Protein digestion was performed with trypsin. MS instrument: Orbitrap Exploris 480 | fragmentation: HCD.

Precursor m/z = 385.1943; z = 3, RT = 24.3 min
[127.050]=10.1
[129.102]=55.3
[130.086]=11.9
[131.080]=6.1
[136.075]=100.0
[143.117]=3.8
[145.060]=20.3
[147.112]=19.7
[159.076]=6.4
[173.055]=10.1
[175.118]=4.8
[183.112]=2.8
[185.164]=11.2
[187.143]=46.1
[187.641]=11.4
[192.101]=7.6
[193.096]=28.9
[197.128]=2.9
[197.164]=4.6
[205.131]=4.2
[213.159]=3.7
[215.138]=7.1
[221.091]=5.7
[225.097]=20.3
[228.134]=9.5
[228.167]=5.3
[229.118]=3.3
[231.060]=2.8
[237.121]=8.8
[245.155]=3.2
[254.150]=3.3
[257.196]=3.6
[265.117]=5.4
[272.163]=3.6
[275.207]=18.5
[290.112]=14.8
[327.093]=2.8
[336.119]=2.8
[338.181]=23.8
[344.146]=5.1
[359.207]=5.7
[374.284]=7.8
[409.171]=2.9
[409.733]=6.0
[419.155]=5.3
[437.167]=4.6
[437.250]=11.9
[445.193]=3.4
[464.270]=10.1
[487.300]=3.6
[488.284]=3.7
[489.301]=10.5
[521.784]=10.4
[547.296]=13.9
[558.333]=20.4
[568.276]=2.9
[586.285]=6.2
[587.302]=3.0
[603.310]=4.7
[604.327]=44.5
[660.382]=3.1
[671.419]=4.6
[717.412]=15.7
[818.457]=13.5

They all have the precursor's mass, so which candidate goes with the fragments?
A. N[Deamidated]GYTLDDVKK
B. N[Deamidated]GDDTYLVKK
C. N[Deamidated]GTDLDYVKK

Option A. The counts of b and y ions that match are 13 for A, 4 for B and 4 for C.

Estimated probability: 0.98
Peaks accounted for:
129.102	y1-H2O+
130.086	y1-NH3+
136.075	Imm-Y
145.060	a2+
147.112	y1+
173.055	b2+
187.143	int. TL-CO
187.641	y3++
193.096	int. GY-CO
197.128	int. TL-H2O
215.138	int. TL
221.091	int. GY
229.118	int. LD
231.060	int. DD
237.121	int. YT-CO
245.155	y4++
257.196	y2-H2O+
265.117	int. YT
275.207	y2+
336.119	b3+
344.146	int. LDD
359.207	y6++
409.171	a4+
409.733	y7++
419.155	b4-H2O+
437.167	b4+
445.193	int. TLDD
489.301	y4+
587.302	y5-NH3+
604.327	y5+
717.412	y6+
818.457	y7+